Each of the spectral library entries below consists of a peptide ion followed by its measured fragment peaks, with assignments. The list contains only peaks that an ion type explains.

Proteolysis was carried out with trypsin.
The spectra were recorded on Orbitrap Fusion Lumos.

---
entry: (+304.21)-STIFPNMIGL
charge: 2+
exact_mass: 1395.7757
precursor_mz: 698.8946
data:
  120.080: 8  # imm(F)
  184.108: 6  # int PN-CO
  189.122: 2  # y2
  212.102: 35  # int PN
  302.207: 3  # y3
  343.142: 11  # int PNM
  359.171: 7  # int FPN
  392.245: 4  # b1
  475.281: 2  # b2-H2O
  493.293: 12  # b2
  578.382: 6  # a3
  588.367: 5  # b3-H2O
  606.376: 56  # b3
  725.450: 7  # a4
  735.429: 2  # b4-H2O
  753.444: 100  # b4
  936.546: 4  # a6
  964.539: 30  # b6
  1067.585: 4  # a7
  1095.582: 8  # b7
Confidence: confident, 99%

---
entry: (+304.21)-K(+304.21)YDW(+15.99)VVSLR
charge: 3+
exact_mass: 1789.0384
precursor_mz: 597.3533
data:
  288.203: 7  # y2
  305.215: 22  # whole tag
  358.208: 8  # y3-NH3
  369.262: 10  # b1++
  375.233: 7  # y3
  450.794: 9  # b2++
  474.304: 13  # y4
  508.305: 73  # b3++
  573.371: 14  # y5
  591.351: 13  # prec-H2O+++
  609.344: 35  # b4++
  658.879: 25  # b5++
  708.410: 8  # b6++
  742.924: 8  # b7-H2O++
  757.437: 46  # y6-H2O
  775.445: 100  # y6
  1053.540: 18  # y8
Confidence: fairly confident, 90%

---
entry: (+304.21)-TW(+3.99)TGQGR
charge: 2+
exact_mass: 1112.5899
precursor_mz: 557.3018
data:
  175.119: 38  # y1
  215.114: 12  # y2-NH3
  232.140: 7  # y2
  287.135: 7  # int TGQ
  305.216: 7  # whole tag
  378.266: 9  # a1
  400.194: 9  # y4-NH3
  406.261: 26  # b1
  417.219: 27  # y4
  501.237: 12  # y5-NH3
  518.267: 24  # y5
  548.295: 23  # prec-H2O++
  548.789: 10  # prec-NH3++
  596.335: 31  # b2
  669.385: 9  # a3
  679.366: 10  # b3-H2O
  691.314: 100  # y6-NH3
  697.382: 23  # b3
  708.340: 24  # y6
  736.392: 9  # b4-H2O
  754.403: 26  # b4
Confidence: fairly confident, 90%